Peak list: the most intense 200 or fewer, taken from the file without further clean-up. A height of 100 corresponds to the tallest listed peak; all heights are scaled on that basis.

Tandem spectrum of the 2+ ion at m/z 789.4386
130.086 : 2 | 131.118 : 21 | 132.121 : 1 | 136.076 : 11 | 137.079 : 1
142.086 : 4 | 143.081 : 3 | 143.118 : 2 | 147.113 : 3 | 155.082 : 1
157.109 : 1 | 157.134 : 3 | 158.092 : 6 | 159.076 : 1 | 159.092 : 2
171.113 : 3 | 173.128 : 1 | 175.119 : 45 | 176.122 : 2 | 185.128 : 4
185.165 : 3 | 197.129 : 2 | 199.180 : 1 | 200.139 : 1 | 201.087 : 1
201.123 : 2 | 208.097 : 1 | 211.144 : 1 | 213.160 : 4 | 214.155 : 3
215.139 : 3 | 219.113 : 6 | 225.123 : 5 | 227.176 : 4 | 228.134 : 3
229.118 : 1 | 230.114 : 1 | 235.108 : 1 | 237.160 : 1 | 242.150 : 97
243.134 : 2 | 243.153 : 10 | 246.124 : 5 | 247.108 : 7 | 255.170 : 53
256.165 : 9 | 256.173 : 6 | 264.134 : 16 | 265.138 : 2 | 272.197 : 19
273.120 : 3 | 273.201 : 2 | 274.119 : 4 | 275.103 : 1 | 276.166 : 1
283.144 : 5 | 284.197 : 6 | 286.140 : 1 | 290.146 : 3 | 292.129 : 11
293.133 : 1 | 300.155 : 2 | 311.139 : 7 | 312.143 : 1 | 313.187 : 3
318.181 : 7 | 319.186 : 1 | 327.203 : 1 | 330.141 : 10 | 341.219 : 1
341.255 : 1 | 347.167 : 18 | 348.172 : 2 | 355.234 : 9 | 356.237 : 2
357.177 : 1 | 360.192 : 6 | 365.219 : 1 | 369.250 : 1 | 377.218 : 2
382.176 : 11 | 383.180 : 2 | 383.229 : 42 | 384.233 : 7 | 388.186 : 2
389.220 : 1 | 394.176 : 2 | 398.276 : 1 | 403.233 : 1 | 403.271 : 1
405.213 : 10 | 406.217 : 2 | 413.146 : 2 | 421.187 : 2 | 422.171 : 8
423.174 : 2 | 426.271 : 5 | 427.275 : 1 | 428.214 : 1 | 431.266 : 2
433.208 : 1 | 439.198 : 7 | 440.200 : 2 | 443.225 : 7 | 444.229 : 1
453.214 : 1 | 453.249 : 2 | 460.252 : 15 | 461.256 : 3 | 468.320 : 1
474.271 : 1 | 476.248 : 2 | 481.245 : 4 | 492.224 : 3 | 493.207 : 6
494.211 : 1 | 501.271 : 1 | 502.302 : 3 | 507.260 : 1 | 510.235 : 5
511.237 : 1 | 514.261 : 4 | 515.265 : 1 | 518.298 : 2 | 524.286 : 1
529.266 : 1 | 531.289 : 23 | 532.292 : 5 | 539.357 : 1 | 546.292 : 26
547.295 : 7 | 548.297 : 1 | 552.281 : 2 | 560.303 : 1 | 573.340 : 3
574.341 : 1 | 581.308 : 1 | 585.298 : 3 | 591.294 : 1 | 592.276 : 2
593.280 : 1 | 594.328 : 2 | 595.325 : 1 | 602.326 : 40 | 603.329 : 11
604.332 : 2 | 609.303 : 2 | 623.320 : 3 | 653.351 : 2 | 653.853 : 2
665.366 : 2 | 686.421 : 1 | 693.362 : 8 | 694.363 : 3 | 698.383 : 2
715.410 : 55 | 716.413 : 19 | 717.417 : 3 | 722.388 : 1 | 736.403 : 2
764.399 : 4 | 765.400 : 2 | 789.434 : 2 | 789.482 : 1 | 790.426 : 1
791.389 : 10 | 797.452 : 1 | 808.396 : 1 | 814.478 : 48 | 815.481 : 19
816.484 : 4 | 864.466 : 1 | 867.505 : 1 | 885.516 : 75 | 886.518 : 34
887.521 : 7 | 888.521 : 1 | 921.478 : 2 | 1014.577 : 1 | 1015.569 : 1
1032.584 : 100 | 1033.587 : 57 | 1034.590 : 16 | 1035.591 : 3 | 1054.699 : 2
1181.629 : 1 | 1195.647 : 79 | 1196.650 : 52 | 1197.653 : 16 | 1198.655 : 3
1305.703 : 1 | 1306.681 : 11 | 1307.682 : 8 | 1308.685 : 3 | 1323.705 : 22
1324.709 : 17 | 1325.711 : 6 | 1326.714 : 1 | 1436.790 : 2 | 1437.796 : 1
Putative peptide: [+42.0106]-VIQYFAVIAAIGDR - high, 99%
Mods: acetylation on the N-terminus
Elemental formula: C74H116N18O20
Mass error: +0.8 ppm
Share of listed intensity explained: 87%
Cleavages seen: 13 of 13
Protein: Myosin-7 (MYH7, P12883)
Position in protein: 191-204
Organism: Homo sapiens
Precursor neutral mass: 1576.863 Da
Residues whose order the peaks leave open: none
Peak annotations: y10 (1032.584) | int IQ (242.150) | y11 (1195.647) | y9 (885.516) | y10 isotope (1033.587) | y7 (715.410) | b2 (255.170) | y11 isotope (1196.650) | y8 (814.478) | y1 (175.119) | b3 (383.229) | y6 (602.326) | y9 isotope (886.518) | b4 (546.292) | y5 (531.289) | y12 (1323.705) | y7 isotope (716.413) | y8 isotope (815.481) | y3 (347.167) | y12 isotope (1324.709) | int QY-CO (264.134) | y11 2nd isotope (1197.653) | y10 2nd isotope (1034.590) | y4 (460.252) | immonium Y (136.076) | int QY (292.129) | y12-NH3 (1306.681) | int YFA (382.176) | y6 isotope (603.329) | y3-NH3 (330.141) | int IQ isotope (243.153) | int IQY (405.213) | a3 (355.234) | int IAA (256.165) | y12-NH3 isotope (1307.682) | b5 (693.362) | b4 isotope (547.295) | int QYF (439.198) | int YF (311.139) | b3 isotope (384.233) | y9 2nd isotope (887.521) | y4-NH3 (443.225) | int FAV (318.181) | int FA (219.113) | y12 2nd isotope (1325.711) | int AVI (284.197) | b2 isotope (256.173) | y1-NH3 (158.092) | y5 isotope (532.292) | int YF-CO (283.144) | int QYFA (510.235) | b6 (764.399) | a2 (227.176) | int YFAV (481.245) | int IA (185.128) | y8 2nd isotope (816.484) | y5-NH3 (514.261) | b1 (142.086) | int VI (213.160) | y2-NH3 (273.120) | b5 isotope (694.363) | y2 (290.146) | int IA-CO (157.134) | y7 2nd isotope (717.417) | y11 3rd isotope (1198.655) | int IQ-CO (214.155) | int AAIG (313.187) | y4 isotope (461.256) | y12-NH3 2nd isotope (1308.685) | y10 3rd isotope (1035.591) | y6-NH3 (585.298) | int VI-CO (185.165) | int AV (171.113) | int AA (143.081) | int FAVI (431.266) | y1 isotope (176.122) | y12-H2O++ (653.351) | a4 (518.298) | a5 (665.366) | int IQYF (552.281) | y13 (1436.790) | int AV-CO (143.118) | int QY-CO isotope (265.138) | a3 isotope (356.237) | prec++ (789.434) | y12-H2O++ isotope (653.853) | y3 isotope (348.172) | b6 isotope (765.400) | y6 2nd isotope (604.332) | int IQY isotope (406.217) | y7-NH3 (698.383) | int QYF isotope (440.200) | int YFA isotope (383.180) | a6 (736.403) | y12 3rd isotope (1326.714) | b4 2nd isotope (548.297) | b4-NH3 (529.266) | y13 isotope (1437.796) | int IGD (286.140) | int QY isotope (293.133) | y10-H2O (1014.577) | int AIGD (357.177) | y12-H2O (1305.703) | int IAAI (369.250) | int QYFA isotope (511.237) | b2-H2O (237.160) | b3-H2O (365.219) | y1-H2O (157.109) | y9 3rd isotope (888.521) | y4-NH3 isotope (444.229) | y9-H2O (867.505) | int FAV isotope (319.186) | int YF isotope (312.143) | immonium Y isotope (137.079) | y5-NH3 isotope (515.265) | y8-NH3 (797.452)

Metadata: In terms of species, the sample is from Homo sapiens. Sample details: clinical group: histologically normal; time: fetal; material: heart; extract: SDS-PAGE gel protein fractionation; method: gel fractionation, LTQ Orbitrap Velos; fraction: 06. Protein digestion was performed with trypsin. Fragmentation method: HCD.